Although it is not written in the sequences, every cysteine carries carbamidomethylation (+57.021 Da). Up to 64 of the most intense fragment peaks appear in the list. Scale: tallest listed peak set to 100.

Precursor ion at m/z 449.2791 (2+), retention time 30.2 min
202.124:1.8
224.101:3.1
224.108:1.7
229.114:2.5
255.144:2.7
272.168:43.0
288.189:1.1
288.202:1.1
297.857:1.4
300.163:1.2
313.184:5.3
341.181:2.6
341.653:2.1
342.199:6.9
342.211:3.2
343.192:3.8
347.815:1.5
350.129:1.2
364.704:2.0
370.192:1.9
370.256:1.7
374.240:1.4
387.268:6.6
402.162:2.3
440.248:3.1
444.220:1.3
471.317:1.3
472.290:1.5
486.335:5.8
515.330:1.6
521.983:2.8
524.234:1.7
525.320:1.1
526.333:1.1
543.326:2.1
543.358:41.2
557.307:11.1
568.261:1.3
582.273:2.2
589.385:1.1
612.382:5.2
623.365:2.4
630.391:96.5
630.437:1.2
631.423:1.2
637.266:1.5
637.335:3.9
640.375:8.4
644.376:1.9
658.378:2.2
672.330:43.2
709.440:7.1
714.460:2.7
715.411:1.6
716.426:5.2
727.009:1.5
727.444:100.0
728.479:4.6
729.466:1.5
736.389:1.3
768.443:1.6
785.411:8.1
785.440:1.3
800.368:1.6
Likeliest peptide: GLPSGVVLR
ID confidence: 0.99
Modifications: none
Precursor error: -0.8 ppm
Matched intensity: 55%
Bonds covered: 6 of 8
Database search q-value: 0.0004
Protein match: Bacterial ceramide synthase (bcerS, A0A0H3C8X0)
Protein positions: 200-208
Neutral mass: 896.544 Da
Residues whose order the peaks leave open: G1-L2, L8-R9
Fragment ions:
202.124:1.8 [?]
224.101:3.1 [?]
224.108:1.7 [?]
229.114:2.5 [?]
255.144:2.7 [?]
272.168:43.0 [?]
288.189:1.1 [?]
288.202:1.1 [y2]
297.857:1.4 [?]
300.163:1.2 [?]
313.184:5.3 [?]
341.181:2.6 [internal-PSGV]
341.653:2.1 [?]
342.199:6.9 [?]
342.211:3.2 [?]
343.192:3.8 [?]
347.815:1.5 [?]
350.129:1.2 [?]
364.704:2.0 [?]
370.192:1.9 [?]
370.256:1.7 [?]
374.240:1.4 [?]
387.268:6.6 [y3]
402.162:2.3 [?]
440.248:3.1 [internal-PSGVV]
444.220:1.3 [?]
471.317:1.3 [?]
472.290:1.5 [?]
486.335:5.8 [y4]
515.330:1.6 [?]
521.983:2.8 [?]
524.234:1.7 [?]
525.320:1.1 [?]
526.333:1.1 [y5-NH3]
543.326:2.1 [?]
543.358:41.2 [y5]
557.307:11.1 [?]
568.261:1.3 [?]
582.273:2.2 [?]
589.385:1.1 [?]
612.382:5.2 [y6-H2O]
623.365:2.4 [?]
630.391:96.5 [y6]
630.437:1.2 [?]
631.423:1.2 [?]
637.266:1.5 [?]
637.335:3.9 [?]
640.375:8.4 [?]
644.376:1.9 [?]
658.378:2.2 [?]
672.330:43.2 [?]
709.440:7.1 [y7-H2O]
714.460:2.7 [?]
715.411:1.6 [?]
716.426:5.2 [?]
727.009:1.5 [?]
727.444:100.0 [y7]
728.479:4.6 [?]
729.466:1.5 [?]
736.389:1.3 [?]
768.443:1.6 [?]
785.411:8.1 [?]
785.440:1.3 [?]
800.368:1.6 [?]

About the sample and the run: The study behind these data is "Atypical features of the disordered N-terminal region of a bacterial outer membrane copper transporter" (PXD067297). Species sampled: Caulobacter vibrioides NA1000. Sample conditions: strain: NA1000; medium: PYE. Cleavage enzyme: trypsin. Run on timsTOF Pro.